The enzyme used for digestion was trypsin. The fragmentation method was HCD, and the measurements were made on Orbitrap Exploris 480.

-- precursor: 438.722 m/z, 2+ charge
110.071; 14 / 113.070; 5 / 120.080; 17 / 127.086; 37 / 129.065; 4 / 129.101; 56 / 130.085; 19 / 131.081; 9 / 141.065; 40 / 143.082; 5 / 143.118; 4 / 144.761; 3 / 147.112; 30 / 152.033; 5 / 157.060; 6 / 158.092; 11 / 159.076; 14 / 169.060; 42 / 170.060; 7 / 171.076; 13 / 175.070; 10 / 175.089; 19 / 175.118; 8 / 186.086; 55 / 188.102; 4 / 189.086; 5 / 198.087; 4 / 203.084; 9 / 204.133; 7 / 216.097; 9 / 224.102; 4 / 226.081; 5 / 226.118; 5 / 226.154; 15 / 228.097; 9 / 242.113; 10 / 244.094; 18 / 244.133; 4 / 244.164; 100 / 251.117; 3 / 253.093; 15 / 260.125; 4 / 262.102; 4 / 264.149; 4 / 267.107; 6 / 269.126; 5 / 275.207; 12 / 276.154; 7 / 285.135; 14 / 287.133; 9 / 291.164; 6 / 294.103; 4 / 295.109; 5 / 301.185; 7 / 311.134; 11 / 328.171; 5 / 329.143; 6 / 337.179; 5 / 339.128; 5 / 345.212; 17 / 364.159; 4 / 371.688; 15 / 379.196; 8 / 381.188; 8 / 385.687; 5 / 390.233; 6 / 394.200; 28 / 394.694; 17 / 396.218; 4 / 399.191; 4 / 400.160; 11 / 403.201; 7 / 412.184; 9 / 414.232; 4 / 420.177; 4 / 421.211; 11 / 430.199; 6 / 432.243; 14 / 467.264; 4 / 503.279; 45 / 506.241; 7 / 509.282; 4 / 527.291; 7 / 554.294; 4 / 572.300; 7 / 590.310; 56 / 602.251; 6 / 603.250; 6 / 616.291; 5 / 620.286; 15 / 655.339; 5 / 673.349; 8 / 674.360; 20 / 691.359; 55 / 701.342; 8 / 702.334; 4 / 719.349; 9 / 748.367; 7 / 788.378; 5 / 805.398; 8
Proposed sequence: ANTSASTPK
Confidence: very strong, 99%
Calculated mass: 875.4349 Da; Intensity explained: 58%; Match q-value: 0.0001; Precursor neutral mass: 875.429 Da; Order not shown by the fragments: none
Ions assigned:
ion	m/z
y2	244.16
y6	590.31
y1-H2O	129.10
y7	691.36
b2	186.09
y5	503.28
b2-NH3	169.06
internal SA-H2O	141.07
y1	147.11
y8-H2O++	394.20
y1-NH3	130.09
y3	345.21
y8-NH3++	394.69
y2-H2O	226.15
internal SA	159.08
y4	432.24
internal TS-H2O	171.08
a2	158.09
internal TSA-H2O	242.11
internal SA-CO	131.08
internal NT	216.10
b3	287.13
y8	805.40
y7-H2O	673.35
y8++	403.20
y6-H2O	572.30
internal TS	189.09
b3-H2O	269.13
y7-H2O++	337.18
y8-NH3	788.38
internal NT-CO	188.10
internal NT-H2O	198.09
y4-H2O	414.23
internal TSA	260.13